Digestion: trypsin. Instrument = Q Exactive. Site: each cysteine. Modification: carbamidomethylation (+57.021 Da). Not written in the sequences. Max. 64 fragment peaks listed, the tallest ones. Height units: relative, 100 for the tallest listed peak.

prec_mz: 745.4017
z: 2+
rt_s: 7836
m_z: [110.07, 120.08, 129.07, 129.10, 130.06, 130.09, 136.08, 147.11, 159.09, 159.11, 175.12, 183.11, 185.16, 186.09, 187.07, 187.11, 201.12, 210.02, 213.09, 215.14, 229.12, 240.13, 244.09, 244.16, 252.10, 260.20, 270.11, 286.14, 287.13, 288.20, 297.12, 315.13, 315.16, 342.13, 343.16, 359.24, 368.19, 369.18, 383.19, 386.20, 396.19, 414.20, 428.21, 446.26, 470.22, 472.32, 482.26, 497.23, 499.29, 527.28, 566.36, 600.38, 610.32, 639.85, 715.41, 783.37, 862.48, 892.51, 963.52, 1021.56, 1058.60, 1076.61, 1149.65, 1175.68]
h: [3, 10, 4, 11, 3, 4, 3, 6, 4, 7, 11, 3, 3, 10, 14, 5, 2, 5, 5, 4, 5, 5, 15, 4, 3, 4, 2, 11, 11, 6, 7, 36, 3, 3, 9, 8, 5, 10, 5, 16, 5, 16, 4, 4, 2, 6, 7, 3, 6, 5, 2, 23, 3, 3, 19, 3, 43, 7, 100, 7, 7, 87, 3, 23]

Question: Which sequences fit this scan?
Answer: AGGEVLTFDQLALR, probability 0.99

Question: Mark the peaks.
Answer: 175.12 (y1); 288.20 (y2); 359.24 (y3); 472.32 (y4); 600.38 (y5); 715.41 (y6); 862.48 (y7); 963.52 (y8); 1076.61 (y9); 1175.68 (y10); 129.07 (b2); 186.09 (b3); 315.13 (b4); 414.20 (b5); 527.28 (b6); 1058.60 (y9-H2O); 297.12 (b4-H2O); 396.19 (b5-H2O); 610.32 (b7-H2O); 287.13 (a4); 386.20 (a5); 499.29 (a6); 187.07 (int. GE); 201.12 (int. EV-CO); 215.14 (int. LT); 229.12 (int. EV); 244.09 (int. DQ); 286.14 (int. GEV); 343.16 (int. GGEV); 120.08 (imm F)

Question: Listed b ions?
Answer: b2, b3, b4, b5 and b6.

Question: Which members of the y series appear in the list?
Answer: y1, y2, y3, y4, y5, y6, y7, y8, y9 and y10.

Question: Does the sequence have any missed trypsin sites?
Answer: None.